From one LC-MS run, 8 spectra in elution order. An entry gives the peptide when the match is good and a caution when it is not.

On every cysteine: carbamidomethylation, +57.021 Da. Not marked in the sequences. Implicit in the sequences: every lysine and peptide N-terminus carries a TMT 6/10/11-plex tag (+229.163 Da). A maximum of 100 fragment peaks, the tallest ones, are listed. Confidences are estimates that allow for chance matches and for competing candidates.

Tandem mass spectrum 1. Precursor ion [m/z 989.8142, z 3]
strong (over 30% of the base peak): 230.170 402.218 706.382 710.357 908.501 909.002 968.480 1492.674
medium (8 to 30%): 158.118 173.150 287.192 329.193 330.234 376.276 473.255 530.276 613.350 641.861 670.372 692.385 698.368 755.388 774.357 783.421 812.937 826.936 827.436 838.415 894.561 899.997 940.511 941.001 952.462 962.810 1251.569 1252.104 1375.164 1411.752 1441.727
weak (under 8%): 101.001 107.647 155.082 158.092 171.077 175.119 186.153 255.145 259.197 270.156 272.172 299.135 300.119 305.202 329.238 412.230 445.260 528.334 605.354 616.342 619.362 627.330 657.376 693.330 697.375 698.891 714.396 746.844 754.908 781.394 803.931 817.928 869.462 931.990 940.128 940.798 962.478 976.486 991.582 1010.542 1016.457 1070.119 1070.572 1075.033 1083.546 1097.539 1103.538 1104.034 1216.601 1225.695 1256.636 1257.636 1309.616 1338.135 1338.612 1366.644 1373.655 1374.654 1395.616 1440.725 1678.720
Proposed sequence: GDAGPAGP[+15.9949]KGEPGSP[+15.9949]GENGAP[+15.9949]GQM[+15.9949]GPR (0.75)
Precursor neutral mass: 2966.421 Da
Ions assigned:
158.092,y1-NH3
175.119,y1
230.170,tag ion
255.145,y2-NH3
259.197,a1
272.172,y2
287.192,b1
299.135,P[+15.9949]GQ internal
300.119,P[+15.9949]GE internal
329.193,y3
402.218,b2
412.230,y4-CH4SO
445.260,a3
473.255,b3
528.334,GP[+15.9949]K internal
530.276,b4
613.350,b9++
627.330,b5
641.861,b10++
657.376,P[+15.9949]KGE internal
670.372,a6
697.375,b11-H2O++
698.368,b6
706.382,b11++
710.357,y7-CH4SO
754.908,b12++
755.388,b7
774.357,y7
781.394,y8-CH4SO
783.421,b13++
817.928,b14-H2O++
826.936,b14++
827.436,b14++ isotope
838.415,y9-CH4SO
952.462,y10-CH4SO
968.480,parent-CH4SO+++
976.486,b17++
1016.457,y10
1097.539,b20++
1225.695,b9
1251.569,y13-CH4SO
1395.616,y15-CH4SO
1411.752,b11
1492.674,y16-CH4SO

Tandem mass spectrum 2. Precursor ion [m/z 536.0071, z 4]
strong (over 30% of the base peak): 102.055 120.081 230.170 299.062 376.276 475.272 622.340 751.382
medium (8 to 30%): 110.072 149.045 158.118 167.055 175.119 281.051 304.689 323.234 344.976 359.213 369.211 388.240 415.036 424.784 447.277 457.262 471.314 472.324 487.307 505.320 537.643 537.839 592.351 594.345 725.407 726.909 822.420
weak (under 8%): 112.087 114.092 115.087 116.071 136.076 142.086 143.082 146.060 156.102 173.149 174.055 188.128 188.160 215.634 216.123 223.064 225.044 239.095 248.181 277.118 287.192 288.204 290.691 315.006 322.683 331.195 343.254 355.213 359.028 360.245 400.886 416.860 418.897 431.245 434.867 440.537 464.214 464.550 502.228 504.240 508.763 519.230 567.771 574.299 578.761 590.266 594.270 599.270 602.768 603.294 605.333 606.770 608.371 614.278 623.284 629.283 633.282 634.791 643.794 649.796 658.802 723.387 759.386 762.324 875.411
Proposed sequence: unknown
Precursor neutral mass: 2139.999 Da

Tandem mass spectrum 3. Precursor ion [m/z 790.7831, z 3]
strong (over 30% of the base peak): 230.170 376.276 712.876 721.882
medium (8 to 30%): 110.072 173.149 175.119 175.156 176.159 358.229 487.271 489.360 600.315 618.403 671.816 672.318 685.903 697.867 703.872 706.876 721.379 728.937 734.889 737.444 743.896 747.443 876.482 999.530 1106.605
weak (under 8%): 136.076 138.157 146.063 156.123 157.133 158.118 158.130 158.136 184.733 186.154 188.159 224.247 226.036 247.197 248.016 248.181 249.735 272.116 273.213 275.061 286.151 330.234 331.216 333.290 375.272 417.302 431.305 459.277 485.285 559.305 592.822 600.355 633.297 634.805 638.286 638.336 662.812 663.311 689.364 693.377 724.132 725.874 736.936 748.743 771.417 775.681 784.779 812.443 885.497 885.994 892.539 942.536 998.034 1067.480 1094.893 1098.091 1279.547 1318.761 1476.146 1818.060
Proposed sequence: QEIGNLDKHEELEK picked at isotope +1 (0.98)
Mods: only the fixed ones | Cleavages seen: 9 of 13 | Precursor neutral mass: 2369.327 Da (M+1 peak)
Ions assigned:
110.072,immonium H
230.170,tag ion
330.234,a1
358.229,b1
376.276,y1
459.277,a2
487.271,b2
600.355,b3
618.403,y3
685.903,y7++
747.443,y4
771.417,b5
784.779,parent-NH3+++
876.482,y5
885.497,y11++
885.994,y11++ isotope
998.034,y13-NH3++
999.530,b7

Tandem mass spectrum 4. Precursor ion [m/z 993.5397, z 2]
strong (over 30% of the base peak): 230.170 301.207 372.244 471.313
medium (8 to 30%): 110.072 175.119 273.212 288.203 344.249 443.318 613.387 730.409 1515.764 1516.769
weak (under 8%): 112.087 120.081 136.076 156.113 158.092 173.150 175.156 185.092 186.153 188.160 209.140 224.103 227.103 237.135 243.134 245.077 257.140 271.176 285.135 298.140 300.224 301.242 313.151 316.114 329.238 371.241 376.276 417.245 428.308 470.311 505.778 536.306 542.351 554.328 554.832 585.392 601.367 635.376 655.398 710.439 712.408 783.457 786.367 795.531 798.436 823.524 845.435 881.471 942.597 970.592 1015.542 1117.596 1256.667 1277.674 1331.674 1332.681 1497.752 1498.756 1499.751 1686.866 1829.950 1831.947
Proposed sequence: AAVPSGASTGIDEALELR (0.75)
Precursor neutral mass: 1985.065 Da
Ions assigned:
112.087,immonium R-NH3
158.092,y1-NH3
175.119,y1
185.092,PS internal
230.170,tag ion
243.134,LE internal
245.077,DE internal
271.176,y2-NH3
273.212,a1
288.203,y2
301.207,b1
313.151,PSGA internal
316.114,DEA internal
344.249,a2
372.244,b2
417.245,y3
443.318,a3
471.313,b3
601.367,y5
655.398,b5
730.409,y6
783.457,b7
845.435,y7
1015.542,y9
1256.667,b12
1331.674,y13
1332.681,y13 isotope
1497.752,y15-H2O
1498.756,y15-H2O isotope
1499.751,y15-H2O 2nd isotope
1515.764,y15
1516.769,y15 isotope

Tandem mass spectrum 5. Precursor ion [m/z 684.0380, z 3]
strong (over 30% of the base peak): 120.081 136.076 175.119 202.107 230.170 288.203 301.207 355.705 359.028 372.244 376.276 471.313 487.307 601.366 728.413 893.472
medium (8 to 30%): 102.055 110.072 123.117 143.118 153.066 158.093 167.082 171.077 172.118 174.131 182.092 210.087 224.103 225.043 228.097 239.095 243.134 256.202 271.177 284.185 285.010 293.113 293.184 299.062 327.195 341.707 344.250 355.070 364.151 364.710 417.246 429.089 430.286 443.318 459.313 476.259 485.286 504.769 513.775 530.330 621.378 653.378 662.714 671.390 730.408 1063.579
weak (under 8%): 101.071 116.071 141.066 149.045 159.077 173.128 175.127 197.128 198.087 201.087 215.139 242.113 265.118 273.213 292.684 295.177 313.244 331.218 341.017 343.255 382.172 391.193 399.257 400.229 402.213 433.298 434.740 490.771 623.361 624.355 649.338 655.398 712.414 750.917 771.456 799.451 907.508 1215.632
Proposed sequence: AAVP[+15.9949]SGASTGIYEALELR (0.70)
Precursor neutral mass: 2049.092 Da
Ions assigned:
102.055,immonium E
136.076,immonium Y
158.093,y1-NH3
175.119,y1
230.170,tag ion
271.177,y2-NH3
273.213,a1
288.203,y2
301.207,b1
344.250,a2
364.151,YEA internal
372.244,b2
417.246,y3
443.318,a3
471.313,b3
530.330,y4
601.366,y5
653.378,b5-H2O
671.390,b5
728.413,b6
730.408,y6
771.456,a7
799.451,b7
893.472,y7
1063.579,y9

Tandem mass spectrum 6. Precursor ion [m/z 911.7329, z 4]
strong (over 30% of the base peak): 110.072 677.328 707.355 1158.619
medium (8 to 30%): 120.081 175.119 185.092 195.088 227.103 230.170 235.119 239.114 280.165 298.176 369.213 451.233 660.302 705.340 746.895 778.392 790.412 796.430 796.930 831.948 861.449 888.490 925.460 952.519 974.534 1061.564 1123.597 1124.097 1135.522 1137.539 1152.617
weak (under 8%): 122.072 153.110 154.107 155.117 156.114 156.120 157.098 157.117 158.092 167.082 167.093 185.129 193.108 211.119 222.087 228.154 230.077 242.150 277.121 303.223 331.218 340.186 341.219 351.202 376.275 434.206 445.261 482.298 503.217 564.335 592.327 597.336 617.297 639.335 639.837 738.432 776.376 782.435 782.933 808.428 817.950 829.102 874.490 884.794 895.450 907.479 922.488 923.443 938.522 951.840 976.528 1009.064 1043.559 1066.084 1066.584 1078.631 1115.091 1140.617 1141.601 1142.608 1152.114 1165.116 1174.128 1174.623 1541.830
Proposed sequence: TNFDAFPDKVAIQLNDTHPSLAIPELM[+31.9898]R (0.85)
Mods: dioxidation on M27 | Cleavages seen: 15 of 27 | Precursor neutral mass: 3642.902 Da
Ions assigned:
110.072,immonium H
120.081,immonium F
157.098,PS-CO internal
158.092,y1-NH3
167.082,PS-H2O internal
175.119,y1
185.092,PS internal
185.129,AI internal
211.119,TH-CO internal
227.103,PE internal
230.077,ND internal
230.170,tag ion
235.119,HP internal
239.114,TH internal
242.150,IQ internal
277.121,LM[+31.9898] internal
280.165,PSL-H2O internal
298.176,PSL internal
303.223,a1
331.218,b1
340.186,IPE internal
369.213,PSLA internal
434.206,y3-NH3
445.261,b2
451.233,y3
482.298,PSLAI internal
503.217,PELM[+31.9898] internal
564.335,a3
592.327,b3
639.335,y11-H2O++
639.837,y11-H2O++ isotope
660.302,y5-NH3
677.328,y5
707.355,b4
778.392,b5
790.412,y6
861.449,y7
907.479,parent-NH3++++
925.460,b6
974.534,y8
1043.559,y9-H2O
1061.564,y9
1137.539,b8
1140.617,y10-H2O
1141.601,y10-NH3
1142.608,y10-NH3 isotope
1158.619,y10

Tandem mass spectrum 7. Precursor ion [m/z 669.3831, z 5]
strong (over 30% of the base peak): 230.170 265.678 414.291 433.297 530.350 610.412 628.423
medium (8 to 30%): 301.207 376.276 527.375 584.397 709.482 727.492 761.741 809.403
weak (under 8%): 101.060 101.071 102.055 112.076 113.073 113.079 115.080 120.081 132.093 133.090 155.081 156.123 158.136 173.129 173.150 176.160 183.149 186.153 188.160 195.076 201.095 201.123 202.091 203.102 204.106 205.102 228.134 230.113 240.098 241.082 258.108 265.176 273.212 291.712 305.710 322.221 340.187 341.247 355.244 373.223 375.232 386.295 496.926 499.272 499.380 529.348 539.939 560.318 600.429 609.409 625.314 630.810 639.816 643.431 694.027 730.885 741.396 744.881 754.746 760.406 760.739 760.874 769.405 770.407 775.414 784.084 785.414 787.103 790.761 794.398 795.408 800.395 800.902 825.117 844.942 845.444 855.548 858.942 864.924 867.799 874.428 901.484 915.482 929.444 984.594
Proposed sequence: ALLTVQEPPSFVKEPEPLEVLPGK, carrying a calcium ion in place of two protons (+37.947 Da) at an undetermined site (0.90)
Precursor neutral mass: 3341.879 Da
Ions assigned:
101.071,immonium Q
102.055,immonium E
120.081,immonium F
155.081,PG internal
173.129,TV-CO internal
201.123,TV internal
228.134,VQ internal
230.113,QE-CO internal
230.170,tag ion
240.098,QE-H2O internal
258.108,QE internal
265.678,y3++
273.212,a1
301.207,b1
322.221,y4++
340.187,EPL internal
376.276,y1
386.295,a2
414.291,b2
433.297,y2
499.380,a3
527.375,b3
530.350,y3
560.318,y8++
600.429,a4
610.412,b4-H2O
628.423,b4
643.431,y4
709.482,b5-H2O
727.492,b5
754.746,y16+++
787.103,y17+++
855.548,b6
984.594,b7

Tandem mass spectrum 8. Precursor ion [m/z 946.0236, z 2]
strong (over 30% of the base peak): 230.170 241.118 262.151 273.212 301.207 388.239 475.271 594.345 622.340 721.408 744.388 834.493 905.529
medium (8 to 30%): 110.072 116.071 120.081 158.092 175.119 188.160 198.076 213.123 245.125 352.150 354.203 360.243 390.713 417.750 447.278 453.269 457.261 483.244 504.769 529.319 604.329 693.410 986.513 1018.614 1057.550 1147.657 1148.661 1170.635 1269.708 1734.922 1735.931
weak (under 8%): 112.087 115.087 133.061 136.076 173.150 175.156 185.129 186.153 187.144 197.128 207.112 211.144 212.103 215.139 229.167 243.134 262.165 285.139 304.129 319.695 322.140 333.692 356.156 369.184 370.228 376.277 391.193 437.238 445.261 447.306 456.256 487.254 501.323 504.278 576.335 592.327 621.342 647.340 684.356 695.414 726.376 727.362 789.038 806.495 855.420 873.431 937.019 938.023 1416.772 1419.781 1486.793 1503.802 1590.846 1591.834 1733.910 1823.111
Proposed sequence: ASSFVLALEPE[+14.0157]LESR (0.90)
Mods: methylation on E11 | Cleavages seen: 14 of 14 | Precursor neutral mass: 1890.033 Da
Ions assigned:
112.087,immonium R-NH3
120.081,immonium F
158.092,y1-NH3
175.119,y1
185.129,LA internal
213.123,PE[+14.0157]-CO internal
215.139,LE-CO internal
230.170,tag ion
241.118,PE[+14.0157] internal
243.134,LE internal
245.125,y2-NH3
262.151,y2
273.212,a1
301.207,b1
304.129,SSF-H2O internal
322.140,SSF internal
354.203,PE[+14.0157]L internal
360.243,a2
370.228,b2-H2O
388.239,b2
391.193,y3
447.278,a3
457.261,b3-H2O
475.271,b3
483.244,LEPE[+14.0157] internal
487.254,y4-NH3
504.278,y4
594.345,a4
604.329,b4-H2O
622.340,b4
647.340,y5
693.410,a5
721.408,b5
726.376,y6-H2O
727.362,y6-NH3
744.388,y6
806.495,a6
834.493,b6
855.420,y7-H2O
873.431,y7
905.529,b7
937.019,parent-H2O++
986.513,y8
1018.614,b8
1057.550,y9
1147.657,b9
1148.661,b9 isotope
1170.635,y10
1269.708,y11
1416.772,y12
1503.802,y13
1590.846,y14

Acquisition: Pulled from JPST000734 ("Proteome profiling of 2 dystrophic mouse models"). Sample organism: Mus musculus. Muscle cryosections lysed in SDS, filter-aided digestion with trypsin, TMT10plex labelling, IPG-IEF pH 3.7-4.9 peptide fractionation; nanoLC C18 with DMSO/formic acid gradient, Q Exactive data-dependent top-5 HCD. Recorded for this sample: strain: C57BL/6 background; material: tibialis anterior muscle; health: mixed: healthy and Duchenne muscular dystrophy models; multiplexed genotypes: wild type, mdx, mdx52 (3 mice each); fraction: IEF fraction 55. Protease: trypsin. The instrument was Q Exactive, and the fragmentation method was HCD.